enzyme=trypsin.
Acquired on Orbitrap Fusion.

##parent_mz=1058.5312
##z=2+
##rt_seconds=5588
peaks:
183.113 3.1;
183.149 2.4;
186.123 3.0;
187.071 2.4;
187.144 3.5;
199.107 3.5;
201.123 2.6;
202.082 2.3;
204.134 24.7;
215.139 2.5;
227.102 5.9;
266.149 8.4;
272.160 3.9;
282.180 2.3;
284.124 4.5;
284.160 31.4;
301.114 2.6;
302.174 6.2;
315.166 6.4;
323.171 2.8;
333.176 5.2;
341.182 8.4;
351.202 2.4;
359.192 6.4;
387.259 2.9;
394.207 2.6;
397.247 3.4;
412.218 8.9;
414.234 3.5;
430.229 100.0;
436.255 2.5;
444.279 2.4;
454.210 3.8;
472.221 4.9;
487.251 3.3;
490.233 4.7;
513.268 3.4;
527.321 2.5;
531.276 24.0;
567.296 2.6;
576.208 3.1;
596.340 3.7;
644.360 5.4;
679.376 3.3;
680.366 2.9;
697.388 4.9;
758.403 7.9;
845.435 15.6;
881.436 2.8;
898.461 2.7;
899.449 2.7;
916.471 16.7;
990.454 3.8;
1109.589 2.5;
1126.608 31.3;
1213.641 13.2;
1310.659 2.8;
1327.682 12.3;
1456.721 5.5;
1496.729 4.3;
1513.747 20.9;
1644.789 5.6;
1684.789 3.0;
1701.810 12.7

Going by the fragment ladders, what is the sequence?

The precursor ion at m/z 1058.5312 carries charge 2+, so its neutral mass is 2115.048 Da.

Reading the y ions from the C-terminus, with water plus a proton (19.018) as the start:
y2 204.134: +185.116 = a gap that fits G + K (order open)
y3 333.176: +129.042 = E
y4 430.229: +97.053 = P
y5 531.276: +101.047 = T
y6 644.360: +113.084 = L/I
y7 758.403: +114.043 = N
y8 845.435: +87.032 = S
y9 916.471: +71.036 = A
y11 1126.608: +210.137 = a gap that fits L/I + P (order open)
y12 1213.641: +87.033 = S
y13 1327.682: +114.041 = N
y14 1456.721: +129.039 = E
y15 1513.747: +57.026 = G
y16 1644.789: +131.042 = M
y17 1701.810: +57.021 = G
MH+ exceeds the last y ion by 414.25, corresponding to an open gap

From the N-terminus, the b series, with one proton (1.007) as its origin:
b2 201.123: +200.116 = a gap that fits L/I + S, or T + V (order open)
b3 302.174: +101.051 = T
b ion 990.454: +688.280 = an open gap

From b 302.174, y 1701.810 and the neutral mass: 113.08 = L/I

So far the sequence reads [200.116 Da]TLGMGENS[210.137 Da]ASNLTPE[185.116 Da], with masses in place of the unread parts. I and L are not distinguished.

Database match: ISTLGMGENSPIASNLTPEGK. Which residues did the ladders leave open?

200.116 = IS (calculated 200.116)
210.137 = PI (calculated 210.137)
185.116 = GK (calculated 185.116)
Calculated mass 2115.052 Da; observed 2115.048 Da.

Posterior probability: 99%
Assignments: 204.134 -> y2, 333.176 -> y3, 430.229 -> y4, 531.276 -> y5, 644.360 -> y6, 758.403 -> y7, 845.435 -> y8, 916.471 -> y9, 1126.608 -> y11, 1213.641 -> y12, 1327.682 -> y13, 1456.721 -> y14, 1513.747 -> y15, 1644.789 -> y16, 1701.810 -> y17, 201.123 -> b2, 302.174 -> b3, 990.454 -> b10, 186.123 -> y2-18, 315.166 -> y3-18, 412.218 -> y4-18, 513.268 -> y5-18, 898.461 -> y9-18, 899.449 -> y9-17, 1109.589 -> y11-17, 1310.659 -> y13-17, 1496.729 -> y15-17, 1684.789 -> y17-17, 183.113 -> b2-18, 284.160 -> b3-18, 397.247 -> b4-18, 187.071 -> GE internal, 187.144 -> TL-28 internal, 199.107 -> TP internal, 202.082 -> NS internal, 215.139 -> TL internal, 227.102 -> PE internal, 272.160 -> TLG internal, 282.180 -> PIA internal, 284.124 -> PEG internal, 301.114 -> GEN internal, 359.192 -> STLG internal, 596.340 -> PIASNL internal